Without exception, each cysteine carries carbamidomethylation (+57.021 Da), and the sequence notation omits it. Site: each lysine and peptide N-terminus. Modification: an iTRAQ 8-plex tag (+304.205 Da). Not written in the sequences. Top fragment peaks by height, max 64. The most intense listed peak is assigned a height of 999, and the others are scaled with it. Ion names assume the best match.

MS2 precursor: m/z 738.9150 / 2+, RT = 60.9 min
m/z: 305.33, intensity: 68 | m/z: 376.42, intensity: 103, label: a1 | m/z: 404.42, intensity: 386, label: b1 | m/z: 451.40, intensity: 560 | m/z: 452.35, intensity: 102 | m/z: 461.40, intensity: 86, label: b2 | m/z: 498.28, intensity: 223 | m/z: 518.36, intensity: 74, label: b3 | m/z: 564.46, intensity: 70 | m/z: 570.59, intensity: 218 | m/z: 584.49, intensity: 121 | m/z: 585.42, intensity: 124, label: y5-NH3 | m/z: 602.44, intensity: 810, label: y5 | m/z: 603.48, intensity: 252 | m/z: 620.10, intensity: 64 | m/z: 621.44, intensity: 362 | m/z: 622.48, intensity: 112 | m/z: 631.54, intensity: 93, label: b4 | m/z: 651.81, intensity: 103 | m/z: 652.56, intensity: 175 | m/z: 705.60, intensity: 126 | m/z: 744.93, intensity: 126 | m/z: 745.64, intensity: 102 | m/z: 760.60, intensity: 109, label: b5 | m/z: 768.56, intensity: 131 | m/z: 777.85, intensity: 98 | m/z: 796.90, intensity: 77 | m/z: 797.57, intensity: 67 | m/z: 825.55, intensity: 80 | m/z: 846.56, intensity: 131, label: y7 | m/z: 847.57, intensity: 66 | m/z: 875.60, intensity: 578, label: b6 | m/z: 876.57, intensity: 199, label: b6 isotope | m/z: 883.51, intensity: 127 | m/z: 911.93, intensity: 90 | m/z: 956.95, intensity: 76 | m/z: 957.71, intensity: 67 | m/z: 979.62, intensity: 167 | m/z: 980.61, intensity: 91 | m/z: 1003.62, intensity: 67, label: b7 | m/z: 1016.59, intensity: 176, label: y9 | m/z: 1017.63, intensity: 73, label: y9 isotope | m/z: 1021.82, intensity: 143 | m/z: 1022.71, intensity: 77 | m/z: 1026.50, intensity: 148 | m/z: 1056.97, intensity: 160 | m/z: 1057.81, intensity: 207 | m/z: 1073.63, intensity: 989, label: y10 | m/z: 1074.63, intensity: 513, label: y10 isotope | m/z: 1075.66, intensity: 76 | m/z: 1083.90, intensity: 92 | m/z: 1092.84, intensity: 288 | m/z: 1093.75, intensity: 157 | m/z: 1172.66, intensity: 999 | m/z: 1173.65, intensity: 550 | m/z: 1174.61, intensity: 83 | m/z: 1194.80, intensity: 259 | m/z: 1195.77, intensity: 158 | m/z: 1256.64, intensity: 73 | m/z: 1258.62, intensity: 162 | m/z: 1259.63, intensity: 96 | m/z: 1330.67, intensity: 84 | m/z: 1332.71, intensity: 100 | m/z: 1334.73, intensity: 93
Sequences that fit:
1. VGGLEDQLSVR: near certain, 99%
Modified residues: only the fixed ones | Chemical formula: C56[13C]7H109N18[15N]O21 | Calculated monoisotopic mass: 1475.8251 Da | Precursor mass error: -6.5 ppm | Intensity explained: 36% | Cleavages seen: 7 of 10 | Observed mass: 1475.815 Da | Stretches of unproven order: L8-R11

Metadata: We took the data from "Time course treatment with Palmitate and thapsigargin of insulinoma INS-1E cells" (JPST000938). Species sampled: Rattus rattus. Proteins were digested with trypsin. Fragment spectra were generated by CID and measured on LTQ Orbitrap Velos. MS2 resolution: low (0.5 m/z tolerance).